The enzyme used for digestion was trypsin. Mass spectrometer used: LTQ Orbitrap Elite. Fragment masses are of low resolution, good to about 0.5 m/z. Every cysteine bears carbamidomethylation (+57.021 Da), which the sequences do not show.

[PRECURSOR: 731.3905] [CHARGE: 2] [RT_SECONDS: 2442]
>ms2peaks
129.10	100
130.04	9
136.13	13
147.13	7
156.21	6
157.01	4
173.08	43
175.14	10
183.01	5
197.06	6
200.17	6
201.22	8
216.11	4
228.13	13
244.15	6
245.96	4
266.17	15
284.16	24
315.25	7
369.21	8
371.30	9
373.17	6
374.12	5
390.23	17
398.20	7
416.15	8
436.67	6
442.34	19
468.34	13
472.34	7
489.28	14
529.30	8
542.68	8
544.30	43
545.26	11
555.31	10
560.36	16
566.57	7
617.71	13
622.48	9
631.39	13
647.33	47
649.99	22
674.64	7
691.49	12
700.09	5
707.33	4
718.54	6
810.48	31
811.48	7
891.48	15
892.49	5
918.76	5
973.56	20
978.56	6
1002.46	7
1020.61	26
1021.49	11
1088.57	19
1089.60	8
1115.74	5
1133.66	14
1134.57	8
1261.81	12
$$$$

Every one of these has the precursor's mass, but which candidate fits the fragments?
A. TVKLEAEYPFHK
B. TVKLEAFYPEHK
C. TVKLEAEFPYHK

The answer is C.

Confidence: high
Fragment matches: 129.10: y1-H2O+ | 136.13: imm(Y) | 147.13: y1+ | 173.08: a2+ | 183.01: b2-H2O+ | 201.22: b2+ | 266.17: y2-H2O+ | 284.16: y2+ | 442.34: b4+ | 544.30: y4+ | 545.26: y4+ iso1 | 622.48: y10-H2O++ | 631.39: y10++ | 691.49: y5+ | 891.48: y7+ | 892.49: y7+ iso1 | 918.76: b8+ | 1002.46: y8-H2O+ | 1020.61: y8+ | 1021.49: y8+ iso1 | 1115.74: y9-H2O+ | 1133.66: y9+ | 1134.57: y9+ iso1 | 1261.81: y10+